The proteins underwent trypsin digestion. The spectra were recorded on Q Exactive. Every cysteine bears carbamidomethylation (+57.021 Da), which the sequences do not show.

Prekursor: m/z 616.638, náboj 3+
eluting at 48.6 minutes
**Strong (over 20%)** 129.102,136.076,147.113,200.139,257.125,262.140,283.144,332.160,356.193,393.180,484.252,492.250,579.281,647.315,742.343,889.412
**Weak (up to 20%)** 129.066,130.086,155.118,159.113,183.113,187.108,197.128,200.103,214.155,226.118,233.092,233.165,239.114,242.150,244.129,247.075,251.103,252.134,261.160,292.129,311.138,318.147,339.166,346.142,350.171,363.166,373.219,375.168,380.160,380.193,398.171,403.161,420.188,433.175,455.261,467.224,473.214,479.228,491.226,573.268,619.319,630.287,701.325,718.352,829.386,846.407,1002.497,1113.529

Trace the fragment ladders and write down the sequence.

Precursor m/z 616.638, charge 3+, neutral mass 1846.892 Da.

For the y series, read from the C-terminus and start from water plus a proton (19.018):
y1 147.113: +128.095 = K
y2 262.140: +115.027 = D
y3 393.180: +131.040 = M
y4 492.250: +99.070 = V
y5 579.281: +87.031 = S
y6 742.343: +163.062 = Y
y7 889.412: +147.069 = F
y8 1002.497: +113.085 = L/I
Spacing between the final y ion and MH+: 845.40 = an unread stretch

Reading the b ions from the N-terminus, with a proton (1.007) as the start:
b? 356.193: +355.186 = an unread stretch
b? 484.252: +128.059 = Q
b? 647.315: +163.063 = Y
b? 718.352: +71.037 = A
b? 846.407: +128.055 = Q

What the steps support is <gap 355.186>QYAQLFYSVMDK; they leave the rest open. L is written for L/I.

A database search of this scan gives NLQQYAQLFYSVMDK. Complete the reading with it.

355.186 = NLQ (calculated 355.186)
The peptide's calculated mass is 1846.892 Da.

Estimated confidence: secure
What each peak is:
136.076: imm Y
393.180: y3+
742.343: y6+
579.281: y5+
262.140: y2+
200.139: a2+
889.412: y7+
484.252: b4+
356.193: b3+
647.315: b5+
257.125: int(QQ)
147.113: y1+
332.160: int(YSV-H2O)
129.102: y1-H2O+
492.250: y4+
283.144: int(FY-CO)
380.160: int(FYS-H2O)
718.352: b6+
1002.497: y8+
233.165: int(LF-CO)
200.103: int(AQ)
130.086: y1-NH3+
159.113: int(SV-CO)
701.325: b6-NH3+
363.166: y6-NH3++
398.171: int(FYS)
187.108: int(SV)
311.138: int(FY)
846.407: b7+
251.103: int(YS)
630.287: b5-NH3+
350.171: int(YSV)
346.142: int(VMD)
242.150: int(LQ)
491.226: int(QQYA)
233.092: int(YS-H2O)
375.168: y3-H2O+
339.166: b3-NH3+
261.160: int(LF)
244.129: y2-H2O+
829.386: b7-NH3+
433.175: int(SVMD)
467.224: b4-NH3+
619.319: a5+
1113.529: y9-NH3+
247.075: int(MD)
292.129: int(QY)
318.147: int(SVM)
420.188: int(QQY)
214.155: int(LQ-CO)